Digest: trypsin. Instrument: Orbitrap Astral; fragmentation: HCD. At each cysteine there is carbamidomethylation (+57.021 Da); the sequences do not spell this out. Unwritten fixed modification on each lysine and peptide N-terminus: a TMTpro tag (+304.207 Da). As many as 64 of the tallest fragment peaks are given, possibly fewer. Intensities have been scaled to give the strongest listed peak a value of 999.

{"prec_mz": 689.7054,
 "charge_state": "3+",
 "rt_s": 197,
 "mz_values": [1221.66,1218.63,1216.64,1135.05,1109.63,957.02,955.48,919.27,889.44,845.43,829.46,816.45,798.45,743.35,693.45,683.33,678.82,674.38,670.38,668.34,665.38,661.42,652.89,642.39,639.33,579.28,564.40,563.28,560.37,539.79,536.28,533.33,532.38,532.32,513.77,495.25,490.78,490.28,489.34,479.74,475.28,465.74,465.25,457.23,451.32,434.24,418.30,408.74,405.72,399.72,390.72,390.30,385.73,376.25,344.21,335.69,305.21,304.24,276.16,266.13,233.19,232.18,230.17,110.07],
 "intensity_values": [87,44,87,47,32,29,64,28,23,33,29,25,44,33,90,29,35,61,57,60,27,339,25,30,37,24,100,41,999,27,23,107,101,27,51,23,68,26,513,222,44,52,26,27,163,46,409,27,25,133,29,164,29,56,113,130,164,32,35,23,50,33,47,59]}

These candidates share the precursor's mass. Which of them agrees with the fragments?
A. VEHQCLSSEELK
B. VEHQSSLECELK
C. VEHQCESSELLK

Choice A (VEHQCLSSEELK). Matched ions (b and y): 11 for A, 8 for B and 9 for C.

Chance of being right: 0.99
Assignments:
479.74,b5++
305.21,intact tag
451.32,y1+
399.72,b4++
335.69,b3++
533.33,b2+
564.40,y2+
693.45,y3+
110.07,immonium H
670.38,b3+
798.45,b4+
678.82,b9-H2O++
743.35,b10-H2O++
1109.63,y7+
642.39,a3+
390.72,b4-H2O++
536.28,b6++